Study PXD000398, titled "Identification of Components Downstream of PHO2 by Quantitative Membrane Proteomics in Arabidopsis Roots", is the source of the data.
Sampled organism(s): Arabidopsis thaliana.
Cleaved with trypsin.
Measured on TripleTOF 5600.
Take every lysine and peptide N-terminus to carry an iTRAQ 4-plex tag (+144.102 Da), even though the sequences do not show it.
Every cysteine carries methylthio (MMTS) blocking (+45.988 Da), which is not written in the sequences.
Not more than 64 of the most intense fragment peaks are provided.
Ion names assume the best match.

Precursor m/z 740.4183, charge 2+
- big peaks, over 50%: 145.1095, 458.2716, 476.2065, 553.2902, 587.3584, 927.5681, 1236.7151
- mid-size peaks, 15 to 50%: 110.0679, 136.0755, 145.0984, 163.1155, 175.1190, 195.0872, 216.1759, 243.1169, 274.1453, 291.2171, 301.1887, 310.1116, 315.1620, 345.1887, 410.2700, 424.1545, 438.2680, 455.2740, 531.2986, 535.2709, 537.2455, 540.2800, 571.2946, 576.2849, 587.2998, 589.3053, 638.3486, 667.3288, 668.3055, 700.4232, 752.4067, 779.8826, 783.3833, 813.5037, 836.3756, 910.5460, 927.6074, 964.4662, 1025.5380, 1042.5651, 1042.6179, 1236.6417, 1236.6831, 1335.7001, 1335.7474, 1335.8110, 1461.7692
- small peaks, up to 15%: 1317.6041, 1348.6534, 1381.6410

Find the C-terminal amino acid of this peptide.
R (arginine).

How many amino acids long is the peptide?
Its length is 12 residues.

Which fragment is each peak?
175.1190: y1; 587.3584: y5; 700.4232: y6; 813.5037: y7; 927.5681: y8; 1236.6831: y11; 553.2902: b4; 667.3288: b5; 540.2800: b9++; 910.5460: y8-NH3; 455.2740: y8-H2O++; 535.2709: b4-H2O; 410.2700: a3; 424.1545: GHDN internal; 145.1095: tag ion

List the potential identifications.
VGHDNLIGEIIR
Probability correct: 99%

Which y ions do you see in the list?
y1, y5, y6, y7, y8 and y11.

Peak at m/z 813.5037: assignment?
The ion at m/z 813.5037 is y7, corresponding to the last 7 residues (LIGEIIR), charge 1+.

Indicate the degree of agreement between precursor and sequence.
The theoretical m/z is 740.4236, which gives an error of -7.2 ppm.